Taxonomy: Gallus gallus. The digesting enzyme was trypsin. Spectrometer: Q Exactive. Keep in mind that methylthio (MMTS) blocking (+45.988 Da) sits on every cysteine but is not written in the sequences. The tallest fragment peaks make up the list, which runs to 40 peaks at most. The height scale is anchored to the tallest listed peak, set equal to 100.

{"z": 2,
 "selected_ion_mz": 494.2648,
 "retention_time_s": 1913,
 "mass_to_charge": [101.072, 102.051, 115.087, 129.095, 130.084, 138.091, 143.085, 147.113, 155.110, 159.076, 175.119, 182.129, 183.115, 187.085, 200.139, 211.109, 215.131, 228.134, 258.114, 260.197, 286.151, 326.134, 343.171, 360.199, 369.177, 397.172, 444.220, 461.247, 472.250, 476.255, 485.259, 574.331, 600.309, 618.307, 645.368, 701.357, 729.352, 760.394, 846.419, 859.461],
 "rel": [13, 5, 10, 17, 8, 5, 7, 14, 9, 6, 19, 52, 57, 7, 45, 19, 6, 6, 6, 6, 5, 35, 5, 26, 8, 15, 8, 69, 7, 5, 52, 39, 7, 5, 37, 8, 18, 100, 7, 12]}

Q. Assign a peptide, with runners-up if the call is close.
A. {"QVDALTGQR": 0.99}

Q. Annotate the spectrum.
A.
a1	101.072
internal-TG	159.076
y1	175.119
a2	200.139
b2-NH3	211.109
b2	228.134
y2-NH3	286.151
b3-NH3	326.134
y3-NH3	343.171
y3	360.199
b4-NH3	397.172
y4-NH3	444.220
y4	461.247
precursor-H2O++	485.259
y5	574.331
y6	645.368
y7	760.394
y8	859.461

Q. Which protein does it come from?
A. Desmin (DES, P02542), residues 157 to 165; number of other genes with the same peptide: 3.

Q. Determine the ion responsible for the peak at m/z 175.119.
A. The m/z 175.119 peak is y1, meaning the last residue (R), charge 1+.

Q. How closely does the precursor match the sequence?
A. Calculated m/z 494.2645 implies an error of +0.5 ppm.

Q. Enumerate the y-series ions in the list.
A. y1, y3, y4, y5, y6, y7 and y8.